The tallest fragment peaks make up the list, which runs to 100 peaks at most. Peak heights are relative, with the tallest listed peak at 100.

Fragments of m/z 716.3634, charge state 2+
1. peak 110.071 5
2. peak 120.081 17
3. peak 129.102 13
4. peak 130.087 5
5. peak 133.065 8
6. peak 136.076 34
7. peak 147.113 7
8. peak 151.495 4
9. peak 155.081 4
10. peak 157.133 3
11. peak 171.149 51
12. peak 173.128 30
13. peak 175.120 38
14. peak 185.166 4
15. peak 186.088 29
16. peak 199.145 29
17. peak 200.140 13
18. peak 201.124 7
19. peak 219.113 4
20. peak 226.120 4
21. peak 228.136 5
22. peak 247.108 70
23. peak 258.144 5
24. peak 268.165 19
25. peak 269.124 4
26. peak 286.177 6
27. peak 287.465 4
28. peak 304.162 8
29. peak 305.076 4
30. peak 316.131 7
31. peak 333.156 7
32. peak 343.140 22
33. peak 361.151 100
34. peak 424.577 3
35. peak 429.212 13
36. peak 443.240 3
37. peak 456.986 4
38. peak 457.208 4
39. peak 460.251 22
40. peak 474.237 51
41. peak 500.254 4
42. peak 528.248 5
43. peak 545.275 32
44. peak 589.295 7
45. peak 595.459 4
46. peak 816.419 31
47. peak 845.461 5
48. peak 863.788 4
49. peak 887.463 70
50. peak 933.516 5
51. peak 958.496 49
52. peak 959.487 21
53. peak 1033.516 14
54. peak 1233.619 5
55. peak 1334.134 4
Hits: {"(fo)-FANLAAVQEGVER": "75%", "other": "25%"}
Precursor neutral mass: 1430.712 Da
Marked peaks: [(361.151, "b3"), (887.463, "y8"), (247.108, "b2"), (474.237, "b4"), (958.496, "y9"), (175.120, "y1"), (545.275, "b5"), (816.419, "y7"), (186.088, "int. AN"), (460.251, "y4"), (343.140, "b3-H2O"), (120.081, "imm. F"), (200.140, "int. NL-CO"), (304.162, "y2"), (589.295, "y5"), (333.156, "a3"), (228.136, "int. NL"), (528.248, "b5-NH3"), (219.113, "a2"), (457.208, "b4-NH3")]

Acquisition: Sample species: Sordaria macrospora. Digest: trypsin. Analysis was carried out on Q Exactive HF. Fragment peaks have been charge-reduced to 1+ wherever their charge could be determined.